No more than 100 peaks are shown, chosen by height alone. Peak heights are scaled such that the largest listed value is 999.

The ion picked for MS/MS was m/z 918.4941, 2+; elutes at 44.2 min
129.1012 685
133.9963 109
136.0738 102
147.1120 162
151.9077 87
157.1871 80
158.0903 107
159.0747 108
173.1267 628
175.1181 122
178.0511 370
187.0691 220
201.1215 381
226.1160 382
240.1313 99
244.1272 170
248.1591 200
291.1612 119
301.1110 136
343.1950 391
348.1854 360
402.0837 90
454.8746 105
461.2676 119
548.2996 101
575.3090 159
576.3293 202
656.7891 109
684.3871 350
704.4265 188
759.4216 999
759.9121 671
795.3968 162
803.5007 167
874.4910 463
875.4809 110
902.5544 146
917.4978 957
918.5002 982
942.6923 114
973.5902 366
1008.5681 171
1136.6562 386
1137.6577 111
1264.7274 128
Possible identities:
* SLGENAQYAVVKNTLTK: 0.99
Mods: none
Molecular formula: C80H134N22O27
Theoretical neutral mass: 1834.9789 Da
Intensity explained: 33%
Backbone bonds with an ion: 10 of 16
From protein: Large ribosomal subunit protein uL10 (rplJ, P41103)
Position in protein: 42-58
Protein's organism: Streptomyces coelicolor
Neutral mass: 1834.974 Da
Residues the ladder does not order: S1-L2, G3-A6, N13-L15
Annotation: 129.10 (y1-H2O), 136.07 (imm Y), 147.11 (y1), 173.13 (a2), 201.12 (b2), 240.13 (b3-H2O), 248.16 (y2), 301.11 (int(GEN)), 576.33 (y5), 704.43 (y6), 803.50 (y7), 902.55 (y8), 973.59 (y9), 1136.66 (y10), 1137.66 (y10 M+1), 1264.73 (y11)

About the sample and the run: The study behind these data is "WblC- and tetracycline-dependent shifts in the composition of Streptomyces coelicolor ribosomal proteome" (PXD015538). The biological source of the sample is Streptomyces coelicolor A3(2). Experimental condition: strain: A3(2); material: 70S ribosome fraction; genotype: wblC deletion mutant; treatment: tetracycline; dose: 0.25 µg/ml; time: 2 h. Proteins were cut into peptides with trypsin. Run on Q Exactive, fragmented with HCD.